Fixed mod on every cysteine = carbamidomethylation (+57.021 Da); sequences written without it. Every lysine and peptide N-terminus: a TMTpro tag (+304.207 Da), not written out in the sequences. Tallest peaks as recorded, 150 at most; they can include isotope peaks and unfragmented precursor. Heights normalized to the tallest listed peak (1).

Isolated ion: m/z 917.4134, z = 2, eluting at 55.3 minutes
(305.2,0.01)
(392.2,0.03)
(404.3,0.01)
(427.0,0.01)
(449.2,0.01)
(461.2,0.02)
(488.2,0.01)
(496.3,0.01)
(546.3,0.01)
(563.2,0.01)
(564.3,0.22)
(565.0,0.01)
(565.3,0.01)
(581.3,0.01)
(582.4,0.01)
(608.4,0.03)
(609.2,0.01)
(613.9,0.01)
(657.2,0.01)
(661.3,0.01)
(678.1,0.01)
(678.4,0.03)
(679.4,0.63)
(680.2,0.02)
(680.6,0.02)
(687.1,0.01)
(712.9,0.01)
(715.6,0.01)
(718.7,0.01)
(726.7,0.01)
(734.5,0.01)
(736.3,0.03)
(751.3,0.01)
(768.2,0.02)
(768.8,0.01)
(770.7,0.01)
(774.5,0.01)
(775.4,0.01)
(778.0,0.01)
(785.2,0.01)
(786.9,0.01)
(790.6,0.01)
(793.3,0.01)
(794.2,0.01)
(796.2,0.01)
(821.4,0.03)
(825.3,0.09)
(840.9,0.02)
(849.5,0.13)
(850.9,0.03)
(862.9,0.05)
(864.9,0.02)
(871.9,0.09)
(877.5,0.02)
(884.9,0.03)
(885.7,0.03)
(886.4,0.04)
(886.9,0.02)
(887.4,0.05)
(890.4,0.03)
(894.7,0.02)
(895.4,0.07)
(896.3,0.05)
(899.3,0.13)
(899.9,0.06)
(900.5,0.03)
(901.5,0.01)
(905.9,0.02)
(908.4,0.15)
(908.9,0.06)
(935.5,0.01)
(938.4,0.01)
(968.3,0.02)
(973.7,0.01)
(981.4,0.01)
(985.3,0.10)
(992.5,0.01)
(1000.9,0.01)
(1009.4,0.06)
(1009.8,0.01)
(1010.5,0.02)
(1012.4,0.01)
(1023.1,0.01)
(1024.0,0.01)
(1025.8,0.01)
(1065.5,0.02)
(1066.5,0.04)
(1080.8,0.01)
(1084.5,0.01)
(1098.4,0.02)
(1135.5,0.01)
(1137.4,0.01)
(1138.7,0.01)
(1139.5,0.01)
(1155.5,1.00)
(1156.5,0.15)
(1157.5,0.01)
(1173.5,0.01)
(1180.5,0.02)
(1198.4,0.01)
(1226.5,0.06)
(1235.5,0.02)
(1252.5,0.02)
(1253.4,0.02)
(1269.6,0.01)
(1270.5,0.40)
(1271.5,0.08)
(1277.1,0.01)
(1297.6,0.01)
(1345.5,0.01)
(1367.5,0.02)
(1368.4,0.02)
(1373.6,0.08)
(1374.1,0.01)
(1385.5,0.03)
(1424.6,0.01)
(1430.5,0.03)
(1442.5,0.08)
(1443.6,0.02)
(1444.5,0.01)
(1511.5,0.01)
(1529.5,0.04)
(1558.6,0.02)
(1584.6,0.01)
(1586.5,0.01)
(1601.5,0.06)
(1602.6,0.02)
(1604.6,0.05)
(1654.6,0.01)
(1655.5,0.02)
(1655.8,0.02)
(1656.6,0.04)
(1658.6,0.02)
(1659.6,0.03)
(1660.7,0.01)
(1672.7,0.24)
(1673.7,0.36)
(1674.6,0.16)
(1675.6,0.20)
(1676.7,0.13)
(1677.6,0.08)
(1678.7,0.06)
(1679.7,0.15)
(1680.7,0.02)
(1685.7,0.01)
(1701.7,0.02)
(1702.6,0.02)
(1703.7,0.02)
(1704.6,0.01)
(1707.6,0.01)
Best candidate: SGDDGLCGCFGQTR, firm, 99%
Error: +0.9 ppm
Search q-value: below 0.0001
From protein: assimilatory sulfite reductase (ferredoxin) (KY5_2545, A0A291Q7V3)
Location: 482-495
Observed mass: 1832.812 Da
Order not fixed by the main ion series: none
Fragment matches: [(1155.5, "y10"), (679.4, "b4"), (1270.5, "y11"), (564.3, "b3"), (908.4, "precursor-H2O++"), (1156.5, "y10 M+1"), (849.5, "b6"), (985.3, "y8"), (825.3, "y7"), (1373.6, "b10"), (1271.5, "y11 M+1"), (1442.5, "y13"), (1009.4, "b7"), (1226.5, "b9"), (1066.5, "b8"), (1659.6, "b13"), (392.2, "b1"), (608.4, "y5"), (736.3, "b5"), (1385.5, "y12"), (821.4, "a6"), (1430.5, "b11"), (1252.5, "y11-H2O"), (1558.6, "b12"), (1367.5, "y12-H2O"), (968.3, "y8-NH3"), (680.2, "b4 M+1"), (1443.6, "y13 M+1"), (1253.4, "y11-H2O M+1"), (1368.4, "y12-H2O M+1"), (1660.7, "b13 M+1"), (609.2, "y5 M+1")]

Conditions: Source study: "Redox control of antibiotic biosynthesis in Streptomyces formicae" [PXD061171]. Sample organism: Streptomyces formicae. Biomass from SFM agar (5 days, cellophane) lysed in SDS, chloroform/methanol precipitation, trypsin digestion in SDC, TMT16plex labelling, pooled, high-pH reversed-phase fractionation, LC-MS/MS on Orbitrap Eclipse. The protease here was trypsin. Mass spectrometer Orbitrap Eclipse, fragmentation CID. Fragment tolerance: 0.5 m/z.